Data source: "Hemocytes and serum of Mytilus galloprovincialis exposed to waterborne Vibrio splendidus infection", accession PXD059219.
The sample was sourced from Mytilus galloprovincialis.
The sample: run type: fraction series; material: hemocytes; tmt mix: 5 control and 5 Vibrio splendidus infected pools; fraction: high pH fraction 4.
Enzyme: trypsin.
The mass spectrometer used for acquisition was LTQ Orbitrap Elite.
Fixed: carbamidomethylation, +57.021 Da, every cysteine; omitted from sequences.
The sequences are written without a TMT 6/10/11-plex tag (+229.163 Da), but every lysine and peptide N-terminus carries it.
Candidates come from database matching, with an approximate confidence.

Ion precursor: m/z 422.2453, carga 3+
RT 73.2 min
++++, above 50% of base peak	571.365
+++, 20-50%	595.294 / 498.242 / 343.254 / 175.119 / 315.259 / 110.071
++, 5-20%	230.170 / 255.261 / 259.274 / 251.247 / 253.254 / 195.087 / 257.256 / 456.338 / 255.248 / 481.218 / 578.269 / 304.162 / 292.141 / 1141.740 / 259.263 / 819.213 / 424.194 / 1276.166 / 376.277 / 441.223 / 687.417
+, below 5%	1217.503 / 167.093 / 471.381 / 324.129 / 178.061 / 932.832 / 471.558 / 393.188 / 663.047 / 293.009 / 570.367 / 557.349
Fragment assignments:
y1	175.119
y2	304.162
y3	441.223
y4	498.242
y5	595.294
b1	343.254
b2	456.338
b3	571.365
y3-NH3	424.194
y4-NH3	481.218
y5-NH3	578.269
a1	315.259
internal GH-CO	167.093
internal GH	195.087
internal PGH	292.141
internal GHE	324.129
immonium H	110.071
tag ion	230.170
Suggested sequence: IIDVPGHER, 99%
Modifications: only the fixed ones | Theoretical neutral mass: 1263.7138 Da | Error: +0.2 ppm | Matched intensity: 71% | Bond coverage: 8 of 8 | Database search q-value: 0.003 | Observed mass: 1263.714 Da